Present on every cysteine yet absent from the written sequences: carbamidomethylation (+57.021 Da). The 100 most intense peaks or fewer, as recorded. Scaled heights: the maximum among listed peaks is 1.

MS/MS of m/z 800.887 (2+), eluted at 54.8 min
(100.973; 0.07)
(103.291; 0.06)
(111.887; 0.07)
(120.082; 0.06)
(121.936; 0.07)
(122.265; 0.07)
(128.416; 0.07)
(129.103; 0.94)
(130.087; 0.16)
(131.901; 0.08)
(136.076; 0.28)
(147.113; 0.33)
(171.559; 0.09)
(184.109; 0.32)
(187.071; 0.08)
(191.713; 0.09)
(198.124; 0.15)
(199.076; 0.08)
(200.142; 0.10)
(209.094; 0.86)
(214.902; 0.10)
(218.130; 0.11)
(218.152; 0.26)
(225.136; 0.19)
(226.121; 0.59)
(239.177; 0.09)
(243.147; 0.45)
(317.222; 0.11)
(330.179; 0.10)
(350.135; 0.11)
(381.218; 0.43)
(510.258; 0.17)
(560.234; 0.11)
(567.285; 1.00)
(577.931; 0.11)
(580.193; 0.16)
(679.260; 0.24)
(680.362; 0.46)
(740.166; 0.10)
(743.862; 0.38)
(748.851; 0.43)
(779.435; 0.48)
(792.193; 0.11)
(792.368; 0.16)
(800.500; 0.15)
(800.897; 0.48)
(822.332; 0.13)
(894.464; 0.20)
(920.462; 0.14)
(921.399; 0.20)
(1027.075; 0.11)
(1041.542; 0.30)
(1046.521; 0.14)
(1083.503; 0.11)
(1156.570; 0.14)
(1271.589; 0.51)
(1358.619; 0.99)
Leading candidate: NKSDDFDVIGEYAK (0.99)
Modified residues: none
Explained intensity: 66%
Backbone bonds with an ion: 13 of 13
Peak assignments:
- 147.11: y(1)
- 218.15: y(2)
- 381.22: y(3)
- 510.26: y(4)
- 567.29: y(5)
- 680.36: y(6)
- 779.44: y(7)
- 894.46: y(8)
- 1041.54: y(9)
- 1156.57: y(10)
- 1271.59: y(11)
- 1358.62: y(12)
- 743.86: y(13)^2+
- 243.15: b(2)
- 330.18: b(3)
- 560.23: b(5)
- 822.33: b(7)
- 921.40: b(8)
- 129.10: y(1)-18
- 130.09: y(1)-17
- 200.14: y(2)-18
- 225.14: b(2)-18
- 226.12: b(2)-17
- 792.37: precursor-17^2+
- 187.07: internal GE
- 350.14: internal GEY
- 120.08: imm. F
- 136.08: imm. Y

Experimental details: Digestion of the proteins employed trypsin. Acquisition details: instrument Orbitrap Fusion Lumos, fragmentation HCD.